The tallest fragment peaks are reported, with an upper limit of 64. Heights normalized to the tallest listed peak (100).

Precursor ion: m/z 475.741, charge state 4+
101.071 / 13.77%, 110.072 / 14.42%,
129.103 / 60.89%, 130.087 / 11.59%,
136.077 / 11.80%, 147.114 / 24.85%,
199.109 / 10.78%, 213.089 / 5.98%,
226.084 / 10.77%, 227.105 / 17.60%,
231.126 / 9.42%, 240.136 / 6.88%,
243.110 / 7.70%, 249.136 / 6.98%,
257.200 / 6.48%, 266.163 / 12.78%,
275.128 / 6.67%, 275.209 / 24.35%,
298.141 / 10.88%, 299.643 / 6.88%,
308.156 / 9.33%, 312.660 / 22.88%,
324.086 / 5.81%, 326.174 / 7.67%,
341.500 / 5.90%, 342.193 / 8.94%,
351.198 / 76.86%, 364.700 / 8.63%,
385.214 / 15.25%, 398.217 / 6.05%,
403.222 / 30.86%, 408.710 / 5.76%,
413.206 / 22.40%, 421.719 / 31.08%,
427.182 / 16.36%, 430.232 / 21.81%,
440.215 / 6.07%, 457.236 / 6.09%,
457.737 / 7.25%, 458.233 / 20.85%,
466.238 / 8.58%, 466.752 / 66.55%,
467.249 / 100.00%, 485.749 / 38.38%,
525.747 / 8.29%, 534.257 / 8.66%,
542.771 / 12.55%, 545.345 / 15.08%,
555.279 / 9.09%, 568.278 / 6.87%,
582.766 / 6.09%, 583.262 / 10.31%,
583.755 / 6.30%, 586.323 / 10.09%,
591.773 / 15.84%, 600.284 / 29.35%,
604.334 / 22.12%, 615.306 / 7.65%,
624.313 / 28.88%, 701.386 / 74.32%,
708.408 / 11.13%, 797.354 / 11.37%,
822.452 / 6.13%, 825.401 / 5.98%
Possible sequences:
  KHHPDLNQNDPEAEKK | confident
Explained intensity: 64%; Bond coverage: 11 of 15; Observed mass: 1898.935 Da; Order taken from the database: K1-H2, P4-D5, E12-E14
Peak identities: [(101.071, "imm. Q"), (110.072, "imm. H"), (129.103, "y1-H2O"), (130.087, "y1-NH3"), (147.114, "y1"), (199.109, "PE-CO internal"), (213.089, "PD internal"), (227.105, "PE internal"), (243.110, "NQ internal"), (249.136, "b2-NH3"), (257.200, "y2-H2O"), (266.163, "b2"), (275.128, "HH internal"), (275.209, "y2"), (298.141, "PEA internal"), (299.643, "b5-NH3++"), (308.156, "b5++"), (326.174, "PDL internal"), (342.193, "y6-H2O++"), (351.198, "y6++"), (364.700, "b6++"), (385.214, "b3-H2O"), (403.222, "b3"), (408.710, "y7++"), (413.206, "b7-NH3++"), (421.719, "b7++"), (427.182, "PEAE internal"), (440.215, "PDLN internal"), (485.749, "b8++"), (534.257, "b9-NH3++"), (542.771, "b9++"), (555.279, "PEAEK internal"), (568.278, "PDLNQ internal"), (586.323, "y5-H2O"), (591.773, "b10-NH3++"), (600.284, "b10++"), (604.334, "y5"), (615.306, "b5"), (701.386, "y6"), (825.401, "b7-NH3")]

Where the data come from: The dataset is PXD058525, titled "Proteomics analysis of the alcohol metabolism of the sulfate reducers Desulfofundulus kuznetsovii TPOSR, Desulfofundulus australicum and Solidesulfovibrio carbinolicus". Protease used: trypsin. The instrument in this experiment was Orbitrap Exploris 480; ions were fragmented by HCD.